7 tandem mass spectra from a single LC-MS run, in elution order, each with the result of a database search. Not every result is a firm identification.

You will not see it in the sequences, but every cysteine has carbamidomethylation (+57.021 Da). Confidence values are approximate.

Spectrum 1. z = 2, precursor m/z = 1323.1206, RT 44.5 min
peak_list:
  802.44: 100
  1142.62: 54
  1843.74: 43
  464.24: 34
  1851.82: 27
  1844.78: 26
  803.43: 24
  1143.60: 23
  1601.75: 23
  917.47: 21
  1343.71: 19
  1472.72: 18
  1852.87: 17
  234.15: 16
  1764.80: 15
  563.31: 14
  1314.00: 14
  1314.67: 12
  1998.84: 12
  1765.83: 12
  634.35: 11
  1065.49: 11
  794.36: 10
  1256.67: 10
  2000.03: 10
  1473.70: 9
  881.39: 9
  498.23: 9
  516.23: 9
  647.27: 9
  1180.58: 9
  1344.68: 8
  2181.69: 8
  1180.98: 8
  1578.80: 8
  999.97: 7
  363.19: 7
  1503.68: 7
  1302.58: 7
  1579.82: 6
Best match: GEVTEMFSYEESNPKDPAAVTESK [99%]
Fragment annotation: 234.15 is y2; 363.19 is y3; 464.24 is y4; 498.23 is b5-H2O; 516.23 is b5; 563.31 is y5; 634.35 is y6; 647.27 is b6; 794.36 is b7; 802.44 is y8; 881.39 is b8; 917.47 is y9; 999.97 is y18(2+); 1065.49 is y19(2+); 1142.62 is y11; 1256.67 is y12; 1343.71 is y13; 1472.72 is y14; 1601.75 is y15; 1764.80 is y16; 1843.74 is b16

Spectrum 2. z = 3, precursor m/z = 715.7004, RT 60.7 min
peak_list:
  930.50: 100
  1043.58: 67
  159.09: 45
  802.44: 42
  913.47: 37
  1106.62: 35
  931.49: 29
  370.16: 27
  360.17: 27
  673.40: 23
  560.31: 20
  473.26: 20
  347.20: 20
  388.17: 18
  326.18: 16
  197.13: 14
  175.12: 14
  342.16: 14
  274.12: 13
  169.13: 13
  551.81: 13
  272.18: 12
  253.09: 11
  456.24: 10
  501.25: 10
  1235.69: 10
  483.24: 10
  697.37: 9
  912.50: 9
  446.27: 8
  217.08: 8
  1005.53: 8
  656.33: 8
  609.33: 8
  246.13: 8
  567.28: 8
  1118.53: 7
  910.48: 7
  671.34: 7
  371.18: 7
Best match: SEVQIPYPLSENNQVQSGR [60%]
Fragment annotation: 175.12 is y1; 217.08 is b2; 656.33 is y12-NH3(2+); 1118.53 is y10

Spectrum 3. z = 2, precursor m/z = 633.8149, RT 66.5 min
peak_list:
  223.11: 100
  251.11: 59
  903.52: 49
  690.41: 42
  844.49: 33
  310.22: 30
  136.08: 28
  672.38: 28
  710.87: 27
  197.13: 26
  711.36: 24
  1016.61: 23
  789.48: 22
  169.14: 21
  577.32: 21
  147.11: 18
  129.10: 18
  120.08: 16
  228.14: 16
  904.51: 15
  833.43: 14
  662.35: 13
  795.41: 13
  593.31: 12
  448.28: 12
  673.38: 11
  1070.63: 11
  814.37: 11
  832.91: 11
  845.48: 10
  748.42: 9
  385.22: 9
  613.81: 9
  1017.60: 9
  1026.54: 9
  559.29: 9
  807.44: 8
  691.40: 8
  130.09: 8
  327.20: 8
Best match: GGDEIFLLCDK [60%]
Fragment annotation: 120.08 is imm. F; 129.10 is y1-H2O; 130.09 is y1-NH3; 147.11 is y1; 795.41 is y6

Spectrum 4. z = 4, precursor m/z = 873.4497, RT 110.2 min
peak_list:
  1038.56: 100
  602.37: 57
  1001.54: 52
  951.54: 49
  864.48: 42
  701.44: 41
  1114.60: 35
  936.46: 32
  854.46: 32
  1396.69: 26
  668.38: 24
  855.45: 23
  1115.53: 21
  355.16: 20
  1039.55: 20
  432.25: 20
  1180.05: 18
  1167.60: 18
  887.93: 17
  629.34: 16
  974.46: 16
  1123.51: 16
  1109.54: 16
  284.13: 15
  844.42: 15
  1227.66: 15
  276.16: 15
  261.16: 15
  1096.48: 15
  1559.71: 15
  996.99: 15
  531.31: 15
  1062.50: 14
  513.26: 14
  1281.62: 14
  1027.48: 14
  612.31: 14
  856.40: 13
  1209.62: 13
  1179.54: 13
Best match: EATAVAWHPVHEGLFASGGSDGSLLFWHVGVEK [90%]
Fragment annotation: 284.13 is b3-H2O; 355.16 is b4-H2O; 432.25 is y4; 531.31 is y5; 668.38 is y6; 844.42 is y16(2+); 854.46 is y7; 887.93 is y17(2+); 996.99 is y19(2+); 1001.54 is y8; 1114.60 is y9; 1115.53 is b32(3+); 1123.51 is b23-H2O(2+); 1180.05 is b24-H2O(2+)

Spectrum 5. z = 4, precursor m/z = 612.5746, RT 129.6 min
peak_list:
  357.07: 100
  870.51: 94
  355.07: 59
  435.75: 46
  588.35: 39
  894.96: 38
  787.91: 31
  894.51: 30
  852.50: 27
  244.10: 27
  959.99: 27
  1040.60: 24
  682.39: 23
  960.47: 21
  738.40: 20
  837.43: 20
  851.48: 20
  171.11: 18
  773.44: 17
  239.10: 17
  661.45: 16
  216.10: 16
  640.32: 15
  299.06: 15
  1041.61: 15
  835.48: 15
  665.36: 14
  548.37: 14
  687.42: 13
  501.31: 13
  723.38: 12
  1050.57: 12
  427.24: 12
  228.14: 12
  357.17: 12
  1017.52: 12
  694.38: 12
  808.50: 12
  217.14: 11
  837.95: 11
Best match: AVCGFHLGYLDGEVELVSGVVAR [60%]
Fragment annotation: 171.11 is b2; 588.35 is y6; 665.36 is y13(2+); 687.42 is y7

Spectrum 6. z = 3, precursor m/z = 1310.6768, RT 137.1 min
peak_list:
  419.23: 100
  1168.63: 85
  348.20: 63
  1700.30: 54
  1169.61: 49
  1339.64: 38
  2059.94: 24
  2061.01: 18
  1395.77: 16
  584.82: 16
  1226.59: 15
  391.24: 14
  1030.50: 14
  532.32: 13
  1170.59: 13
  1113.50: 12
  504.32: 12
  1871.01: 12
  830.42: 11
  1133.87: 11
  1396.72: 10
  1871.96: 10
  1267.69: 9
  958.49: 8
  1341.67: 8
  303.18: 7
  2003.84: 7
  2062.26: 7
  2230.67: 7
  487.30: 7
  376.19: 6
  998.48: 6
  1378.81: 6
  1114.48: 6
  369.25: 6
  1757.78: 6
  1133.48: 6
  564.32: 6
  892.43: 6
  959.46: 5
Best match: ALYAIPGLDYVSHEDILPYTSTDQVPIQHELFER [90%]
Fragment annotation: 348.20 is b3; 391.24 is a4; 419.23 is b4; 487.30 is int. ILPY; 504.32 is a5; 532.32 is b5; 564.32 is y4; 584.82 is y9(2+); 830.42 is y6; 958.49 is y7; 1168.63 is y9; 1267.69 is y10; 1395.77 is y11

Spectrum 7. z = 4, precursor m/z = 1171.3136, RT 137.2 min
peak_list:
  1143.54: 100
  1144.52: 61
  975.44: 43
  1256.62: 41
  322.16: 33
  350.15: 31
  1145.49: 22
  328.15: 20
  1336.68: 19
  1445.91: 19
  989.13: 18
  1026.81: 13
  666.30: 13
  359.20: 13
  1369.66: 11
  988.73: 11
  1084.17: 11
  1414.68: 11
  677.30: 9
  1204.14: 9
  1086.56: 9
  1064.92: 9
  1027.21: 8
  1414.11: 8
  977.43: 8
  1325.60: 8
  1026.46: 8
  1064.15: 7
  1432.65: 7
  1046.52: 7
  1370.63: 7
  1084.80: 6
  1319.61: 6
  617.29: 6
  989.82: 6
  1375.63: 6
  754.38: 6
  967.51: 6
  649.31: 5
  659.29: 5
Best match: YWPTEPGEYAVHVICDDEDIRDSPFIAHILPAPPDCFPDK [60%]
Fragment annotation: 322.16 is a2; 328.15 is int. PTE; 350.15 is b2; 359.20 is y3; 649.31 is a5; 659.29 is b5-H2O; 666.30 is y5; 677.30 is b5; 975.44 is y8; 1143.54 is y10; 1256.62 is y11; 1414.11 is b24-H2O(2+)

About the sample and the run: Sample species: Homo sapiens. The sample: strain: HK-2; material: cells; treatment: sodium oxalate. The protease here was trypsin. Spectra from Q Exactive, fragmentation method HCD.